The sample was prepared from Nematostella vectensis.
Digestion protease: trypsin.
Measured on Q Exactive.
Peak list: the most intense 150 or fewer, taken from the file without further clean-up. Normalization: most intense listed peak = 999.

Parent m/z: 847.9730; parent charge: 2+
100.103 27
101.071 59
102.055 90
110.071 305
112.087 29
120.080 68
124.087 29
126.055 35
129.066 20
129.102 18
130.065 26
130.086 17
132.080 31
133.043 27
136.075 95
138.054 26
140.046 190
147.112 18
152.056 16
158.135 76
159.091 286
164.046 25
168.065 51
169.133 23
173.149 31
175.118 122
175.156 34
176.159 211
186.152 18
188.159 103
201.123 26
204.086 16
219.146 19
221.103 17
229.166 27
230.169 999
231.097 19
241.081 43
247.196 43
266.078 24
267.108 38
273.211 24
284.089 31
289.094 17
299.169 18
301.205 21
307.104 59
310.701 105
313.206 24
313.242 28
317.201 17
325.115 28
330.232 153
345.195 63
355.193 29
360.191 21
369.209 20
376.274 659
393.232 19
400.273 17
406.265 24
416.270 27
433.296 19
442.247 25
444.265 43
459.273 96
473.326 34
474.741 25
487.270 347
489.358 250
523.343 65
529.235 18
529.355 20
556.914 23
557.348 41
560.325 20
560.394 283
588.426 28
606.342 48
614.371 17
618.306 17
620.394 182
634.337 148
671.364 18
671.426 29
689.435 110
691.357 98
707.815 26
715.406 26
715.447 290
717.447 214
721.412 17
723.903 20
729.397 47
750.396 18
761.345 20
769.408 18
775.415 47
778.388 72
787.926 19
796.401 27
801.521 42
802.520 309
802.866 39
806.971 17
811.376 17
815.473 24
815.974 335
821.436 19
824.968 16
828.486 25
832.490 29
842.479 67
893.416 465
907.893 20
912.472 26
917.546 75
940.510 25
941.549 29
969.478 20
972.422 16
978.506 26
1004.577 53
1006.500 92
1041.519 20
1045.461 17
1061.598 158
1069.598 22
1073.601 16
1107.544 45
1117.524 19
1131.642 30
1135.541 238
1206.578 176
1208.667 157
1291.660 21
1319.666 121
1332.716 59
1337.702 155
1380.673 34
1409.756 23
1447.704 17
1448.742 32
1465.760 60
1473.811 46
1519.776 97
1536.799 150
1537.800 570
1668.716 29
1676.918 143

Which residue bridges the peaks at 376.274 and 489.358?
A residue mass of 113.084, that of leucine or isoleucine (L/I), matches the observed gap of 113.084.

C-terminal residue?
Lysine (K).

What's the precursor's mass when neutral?
(m/z − 1.00728) × 2 = 1693.931 Da.

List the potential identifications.
[TMT6plex]-QEFGSDLEALK[TMT6plex] (high)

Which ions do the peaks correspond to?
mz,ion
376.274,y_1
489.358,y_2
560.394,y_3
689.435,y_4
802.520,y_5
917.546,y_6
459.273,y_6^2
1004.577,y_7
1061.598,y_8
1208.667,y_9
1337.702,y_10
487.270,b_2
634.337,b_3
691.357,b_4
778.388,b_5
893.416,b_6
1006.500,b_7
1135.541,b_8
1206.578,b_9
1319.666,b_10
671.426,y_4-18
1117.524,b_8-18
330.232,a_1
606.342,a_3
750.396,a_5
978.506,a_7
1107.544,a_8
1291.660,a_10
101.071,imm(Q)
102.055,imm(E)
120.080,imm(F)
230.169,intact tag

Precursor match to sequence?
The m/z should be 847.9719 in theory, so the error is +1.3 ppm.

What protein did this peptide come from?
Cytochrome c oxidase subunit 4 (NEMVEDRAFT_v1g240152, A7RRF4), residues 32 to 42.

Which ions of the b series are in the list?
b2, b3, b4, b5, b6, b7, b8, b9 and b10.